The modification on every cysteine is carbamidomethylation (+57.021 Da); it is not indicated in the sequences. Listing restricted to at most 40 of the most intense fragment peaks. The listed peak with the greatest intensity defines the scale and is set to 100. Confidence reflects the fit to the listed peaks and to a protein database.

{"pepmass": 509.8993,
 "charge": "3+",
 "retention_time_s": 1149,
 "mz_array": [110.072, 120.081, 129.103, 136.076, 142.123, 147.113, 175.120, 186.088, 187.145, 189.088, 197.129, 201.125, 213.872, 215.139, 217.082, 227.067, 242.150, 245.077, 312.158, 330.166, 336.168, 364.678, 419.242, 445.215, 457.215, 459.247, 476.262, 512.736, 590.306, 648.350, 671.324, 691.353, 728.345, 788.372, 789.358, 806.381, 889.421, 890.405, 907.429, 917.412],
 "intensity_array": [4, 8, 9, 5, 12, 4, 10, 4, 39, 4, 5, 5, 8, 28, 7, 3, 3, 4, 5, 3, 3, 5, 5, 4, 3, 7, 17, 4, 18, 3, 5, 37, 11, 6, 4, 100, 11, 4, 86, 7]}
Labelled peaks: 175.120 -> y(1) +R; 459.247 -> y(3) +FH; 671.324 -> y(5) +PD; 336.168 -> y(5)^2; 728.345 -> y(6) +G; 364.678 -> y(6)^2; 457.215 -> y(8)^2 +GQ; 245.077 -> b(2) +ED; 512.736 -> y(9)-H2O^2; 227.067 -> b(2)-H2O; 217.082 -> a(2); 330.166 -> a(3); 110.072 -> imm(H); 120.081 -> imm(F)
Candidate peptides:
* EDLQEGQGPDFHR (99%)
PTMs: none
Molecular formula: C64H94N20O24
Error: +0.7 ppm
Backbone bonds with an ion: 6 of 12
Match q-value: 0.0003
Source protein: UPF0462 protein C4orf33 homolog (zgc:77739, Q6P2T7)
Taxon: Danio rerio
Observed mass: 1526.676 Da
Stretches of unproven order: E1-D2, L3-E5, G6-Q7, P9-D10, F11-H12

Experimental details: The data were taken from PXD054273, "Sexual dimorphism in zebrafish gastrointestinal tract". Organism of origin: Danio rerio. Sample details: material: gastrointestinal tract. The protein sample was treated with trypsin for digestion. Recorded with HCD fragmentation (instrument: Q Exactive HF).